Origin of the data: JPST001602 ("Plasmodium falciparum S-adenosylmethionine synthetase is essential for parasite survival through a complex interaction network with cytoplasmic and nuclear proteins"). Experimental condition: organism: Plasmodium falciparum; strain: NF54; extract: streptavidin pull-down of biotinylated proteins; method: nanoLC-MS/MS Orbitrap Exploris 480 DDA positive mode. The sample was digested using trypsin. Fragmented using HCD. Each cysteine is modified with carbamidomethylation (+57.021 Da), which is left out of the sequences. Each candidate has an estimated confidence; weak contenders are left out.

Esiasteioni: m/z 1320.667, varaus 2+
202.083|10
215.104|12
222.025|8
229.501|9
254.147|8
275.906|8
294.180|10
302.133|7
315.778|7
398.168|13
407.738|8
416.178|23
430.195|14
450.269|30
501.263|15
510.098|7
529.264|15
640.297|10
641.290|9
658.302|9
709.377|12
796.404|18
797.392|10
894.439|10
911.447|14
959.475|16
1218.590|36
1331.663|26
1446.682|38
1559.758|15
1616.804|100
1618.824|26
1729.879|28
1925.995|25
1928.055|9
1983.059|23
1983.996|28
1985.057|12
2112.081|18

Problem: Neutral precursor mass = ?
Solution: 2639.319 Da, where the mass equals 2 times (m/z − 1.00728).

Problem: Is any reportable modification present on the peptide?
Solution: Negative.

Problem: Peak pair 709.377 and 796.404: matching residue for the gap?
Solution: A difference of 87.027 is observed; it matches serine (S), residue mass 87.032.

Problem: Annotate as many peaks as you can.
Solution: [(294.180, "y(2) +FK"), (450.269, "y(4) +GV"), (709.377, "y(6) +CV"), (796.404, "y(7) +S"), (959.475, "y(8) +Y"), (1218.590, "y(11) +GTT"), (1331.663, "y(12) +L"), (1446.682, "y(13) +D"), (1559.758, "y(14) +I"), (1616.804, "y(15) +G"), (1729.879, "y(16) +I"), (1925.995, "y(18) +PV"), (1983.059, "y(19) +G"), (2112.081, "y(20) +E"), (215.104, "b(2) +VD"), (302.133, "b(3) +S"), (416.178, "b(4) +N"), (529.264, "b(5) +I"), (658.302, "b(6) +E"), (911.447, "b(9) +GPV"), (398.168, "b(4)-H2O"), (640.297, "b(6)-H2O"), (641.290, "b(6)-NH3"), (202.083, "internal SN"), (430.195, "internal DSNI")]

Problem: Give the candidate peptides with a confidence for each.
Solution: VDSNIEGPVIGIDLGTTYSCVGVFK
Confidence: 99%
Also possible: none in contention

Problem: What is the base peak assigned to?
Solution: The peak at m/z 1616.804 is the ion y(15), which here means the last 15 residues (GIDLGTTYSCVGVFK), charge 1+.

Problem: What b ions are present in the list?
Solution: b2, b3, b4, b5, b6 and b9.

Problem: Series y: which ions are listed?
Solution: y2, y4, y6, y7, y8, y11, y12, y13, y14, y15, y16, y18, y19 and y20.

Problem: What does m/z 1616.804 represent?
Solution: That peak, m/z 1616.804, is y(15): the last 15 residues (GIDLGTTYSCVGVFK), charge 1+.